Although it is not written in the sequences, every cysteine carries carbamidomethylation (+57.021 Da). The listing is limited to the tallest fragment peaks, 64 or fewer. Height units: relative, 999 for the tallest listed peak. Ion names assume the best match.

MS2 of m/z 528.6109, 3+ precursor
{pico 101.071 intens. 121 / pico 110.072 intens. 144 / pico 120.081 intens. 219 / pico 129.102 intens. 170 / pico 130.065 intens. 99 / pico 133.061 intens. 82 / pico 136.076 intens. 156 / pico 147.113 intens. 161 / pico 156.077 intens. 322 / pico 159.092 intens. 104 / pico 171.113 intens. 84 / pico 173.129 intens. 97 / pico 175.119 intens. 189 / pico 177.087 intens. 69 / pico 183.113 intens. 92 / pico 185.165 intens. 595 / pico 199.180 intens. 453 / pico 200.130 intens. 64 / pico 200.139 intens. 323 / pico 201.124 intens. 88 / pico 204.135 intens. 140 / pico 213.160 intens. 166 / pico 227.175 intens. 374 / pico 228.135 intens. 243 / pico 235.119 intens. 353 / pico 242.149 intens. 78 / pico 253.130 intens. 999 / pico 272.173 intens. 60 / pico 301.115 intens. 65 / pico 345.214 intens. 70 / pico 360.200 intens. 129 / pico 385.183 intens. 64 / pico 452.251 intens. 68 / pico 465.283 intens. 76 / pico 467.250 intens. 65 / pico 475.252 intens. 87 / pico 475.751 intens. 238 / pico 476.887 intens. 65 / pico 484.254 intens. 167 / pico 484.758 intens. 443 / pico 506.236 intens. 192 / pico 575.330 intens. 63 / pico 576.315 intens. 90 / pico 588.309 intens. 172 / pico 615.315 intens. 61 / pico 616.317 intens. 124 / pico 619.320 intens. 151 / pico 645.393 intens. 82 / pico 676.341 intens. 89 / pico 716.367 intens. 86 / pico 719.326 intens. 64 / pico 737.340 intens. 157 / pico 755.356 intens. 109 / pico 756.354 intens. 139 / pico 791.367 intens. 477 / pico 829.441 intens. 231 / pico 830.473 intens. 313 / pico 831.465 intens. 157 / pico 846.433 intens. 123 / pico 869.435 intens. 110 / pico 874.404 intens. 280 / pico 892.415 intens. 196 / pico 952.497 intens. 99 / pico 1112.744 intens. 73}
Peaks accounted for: 156.077 -> y1 +H; 253.130 -> y2 +P; 465.283 -> y4 +VI; 506.236 -> b4; 619.320 -> b5 +L; 676.341 -> b6 +G; 791.367 -> b7 +D; 892.415 -> b8 +T; 235.119 -> y2-H2O; 576.315 -> y5-NH3; 874.404 -> b8-H2O; 101.071 -> immonium Q; 110.072 -> immonium H; 136.076 -> immonium Y
Ranked matches:
- RGEYLGDTVQVIPH	very strong
Mods: none
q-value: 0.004
Source protein: CTP synthase (pyrG, P9WHK7)
Species: Mycobacterium tuberculosis
Termini: one end was not made by the enzyme

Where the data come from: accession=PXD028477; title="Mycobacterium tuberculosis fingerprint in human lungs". Species listed for the study: Homo sapiens and Mycobacterium tuberculosis H37Rv. EBC lyophilised; 35 µg protein in 5% SDS, TCEP/chloroacetamide, S-Trap trypsin digestion; nanoLC C18 50 cm, 60 min gradient, Q Exactive HF-X DDA top12 HCD; Mascot search against human and M. tuberculosis H37Rv. Recorded for this sample: material: exhaled breath condensate; extract: total protein, trypsin digest. The protease used was trypsin. Spectra from Q Exactive HF-X.